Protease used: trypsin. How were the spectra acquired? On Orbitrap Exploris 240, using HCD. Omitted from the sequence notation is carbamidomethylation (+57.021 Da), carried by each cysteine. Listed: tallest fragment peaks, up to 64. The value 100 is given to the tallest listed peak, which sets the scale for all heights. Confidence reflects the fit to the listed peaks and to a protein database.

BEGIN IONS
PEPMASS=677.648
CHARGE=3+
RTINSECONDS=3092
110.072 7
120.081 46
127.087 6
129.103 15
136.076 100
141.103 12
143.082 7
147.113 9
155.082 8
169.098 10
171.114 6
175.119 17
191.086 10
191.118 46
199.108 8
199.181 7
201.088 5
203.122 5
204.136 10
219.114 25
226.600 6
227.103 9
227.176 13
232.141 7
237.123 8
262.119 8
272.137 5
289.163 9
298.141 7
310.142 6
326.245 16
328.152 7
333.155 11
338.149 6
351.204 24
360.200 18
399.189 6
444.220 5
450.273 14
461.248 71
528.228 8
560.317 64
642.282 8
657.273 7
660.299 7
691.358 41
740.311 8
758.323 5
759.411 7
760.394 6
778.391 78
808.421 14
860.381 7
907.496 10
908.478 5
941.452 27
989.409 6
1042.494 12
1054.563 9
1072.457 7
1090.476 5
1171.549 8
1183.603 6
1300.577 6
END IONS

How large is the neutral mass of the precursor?
2029.922 Da, calculated as (m/z − 1.00728) × 3.

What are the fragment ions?
y1: 175.119
y2: 289.163
y3: 360.200
y4: 461.248
y5: 560.317
y6: 691.358
y7: 778.391
y8: 941.452
y9: 1042.494
y10: 1171.549
y11: 1300.577
b2: 219.114
b3: 333.155
b6: 660.299
b8: 860.381
b10: 1090.476
y2-NH3: 272.137
y4-NH3: 444.220
b6-H2O: 642.282
b10-H2O: 1072.457
a2: 191.118
int(PT-CO): 171.114
int(PT): 199.108
int(Q[Deamidated]A): 201.088
int(FN): 262.119
int(PTQ[Deamidated]-H2O): 310.142
int(PTQ[Deamidated]): 328.152
int(PTQ[Deamidated]A): 399.189
int(PTQ[Deamidated]AE): 528.228
int(PTQ[Deamidated]AEE): 657.273
imm. F: 120.081
imm. Y: 136.076

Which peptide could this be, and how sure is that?
AFNPTQ[Deamidated]AEETYSMVTANR (fairly high, 90%); else AFN[Deamidated]PTQAEETYSMVTANR (very low, 5%)
Localization is not certain.

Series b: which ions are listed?
b2, b3, b6, b8 and b10.

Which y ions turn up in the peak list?
y1, y2, y3, y4, y5, y6, y7, y8, y9, y10 and y11.

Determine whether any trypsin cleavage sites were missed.
None present.